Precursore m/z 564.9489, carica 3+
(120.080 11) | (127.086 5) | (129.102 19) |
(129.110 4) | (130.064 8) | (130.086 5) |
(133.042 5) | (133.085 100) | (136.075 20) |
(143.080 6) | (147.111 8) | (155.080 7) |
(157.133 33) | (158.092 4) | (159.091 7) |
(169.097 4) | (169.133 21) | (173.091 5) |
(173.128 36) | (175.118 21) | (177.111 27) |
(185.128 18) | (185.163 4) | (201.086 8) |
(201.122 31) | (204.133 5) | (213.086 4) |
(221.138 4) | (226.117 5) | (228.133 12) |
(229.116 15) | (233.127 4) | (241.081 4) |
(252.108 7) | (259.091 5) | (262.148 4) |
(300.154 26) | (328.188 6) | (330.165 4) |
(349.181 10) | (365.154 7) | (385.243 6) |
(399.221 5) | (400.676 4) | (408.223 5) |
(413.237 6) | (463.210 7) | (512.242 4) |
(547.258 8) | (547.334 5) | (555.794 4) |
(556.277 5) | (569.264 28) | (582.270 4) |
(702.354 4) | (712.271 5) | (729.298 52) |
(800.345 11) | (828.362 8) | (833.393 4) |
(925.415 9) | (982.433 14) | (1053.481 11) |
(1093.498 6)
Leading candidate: ALDIVQAGPVC[+57.0215]GYSSR
Reliability: 99%
Other possibilities: none
Chemical formula: C72H117N21O24S; Theoretical neutral mass: 1691.8301 Da; Intensity explained: 41%; Backbone bonds with an ion: 13 of 15; From protein: Malate dehydrogenase (mdh, A0A0K2GHM5); Taxon: Nitrospira moscoviensis; Order not fixed by the main ion series: A1-L2, V5-Q6
Fragment assignments: y1 at 175.118, y2 at 262.148, y3 at 349.181, y4 at 512.242, y5 at 569.264, y6 at 729.298, y6²⁺ at 365.154, y7 at 828.362, y8 at 925.415, y8²⁺ at 463.210, y9 at 982.433, y10 at 1053.481, b2 at 185.128, b3 at 300.154, b4 at 413.237, y1-NH3 at 158.092, y6-NH3 at 712.271, y11-H2O²⁺ at 582.270, a2 at 157.133, a4 at 385.243, internal-AGP at 226.117, internal-DIV at 328.188, Imm-C(cam) at 133.042, Imm-Y at 136.075

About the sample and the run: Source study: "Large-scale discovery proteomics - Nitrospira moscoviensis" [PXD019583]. In terms of species, the sample is from Nitrospira moscoviensis. The sample: run type: fraction series; strain: M-1; genome: NZ_CP011801.1; material: cells; medium: NOB mineral salts medium with nitrite; setting: membrane bioreactor, steady state; extract: soluble protein fraction, high pH reversed-phase fractionated; fraction: high pH fraction 4. Proteolysis: trypsin. The instrument was Q Exactive.